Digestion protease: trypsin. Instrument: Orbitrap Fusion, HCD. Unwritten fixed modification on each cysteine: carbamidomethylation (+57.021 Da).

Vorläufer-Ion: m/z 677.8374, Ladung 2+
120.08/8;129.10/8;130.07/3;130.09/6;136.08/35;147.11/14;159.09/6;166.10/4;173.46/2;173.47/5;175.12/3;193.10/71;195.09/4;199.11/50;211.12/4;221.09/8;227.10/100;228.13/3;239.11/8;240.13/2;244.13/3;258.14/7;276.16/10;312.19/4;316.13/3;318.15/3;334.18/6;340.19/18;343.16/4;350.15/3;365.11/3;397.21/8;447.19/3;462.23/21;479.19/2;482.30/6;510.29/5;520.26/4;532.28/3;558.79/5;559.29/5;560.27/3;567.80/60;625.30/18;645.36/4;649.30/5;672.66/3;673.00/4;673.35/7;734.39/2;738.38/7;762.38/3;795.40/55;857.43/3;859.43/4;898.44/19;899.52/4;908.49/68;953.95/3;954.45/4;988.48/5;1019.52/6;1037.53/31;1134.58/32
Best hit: GYPEIGLYWEK [secure, 99%]
Modifications: none; Molecular formula: C66H91N13O18; Precursor mass error: -0.2 ppm; Explained intensity: 84%; Cleavages seen: 9 of 10; Measured neutral mass: 1353.660 Da; Peptide ends: one end was not made by the enzyme; Stretches of unproven order: G1-Y2
Identified fragments:
- y1+, 147.11
- y2+, 276.16
- y3+, 462.23
- y4+, 625.30
- y5+, 738.38
- y6+, 795.40
- y7+, 908.49
- y8+, 1037.53
- y9+, 1134.58
- y9++, 567.80
- b2+, 221.09
- b3+, 318.15
- b4+, 447.19
- b5+, 560.27
- y1-H2O+, 129.10
- y1-NH3+, 130.09
- y2-H2O+, 258.14
- y8-H2O+, 1019.52
- y9-H2O++, 558.79
- a2+, 193.10
- a5+, 532.28
- internal PE-CO, 199.11
- internal PE, 227.10
- internal WE, 316.13
- internal GLY, 334.18
- internal PEI, 340.19
- internal YW, 350.15
- internal PEIG, 397.21
- internal YWE, 479.19
- internal PEIGL, 510.29
- internal GLYW, 520.26
- internal PEIGLY, 673.35
- immonium Y, 136.08
- immonium W, 159.09
- y9-H2O++ iso1, 559.29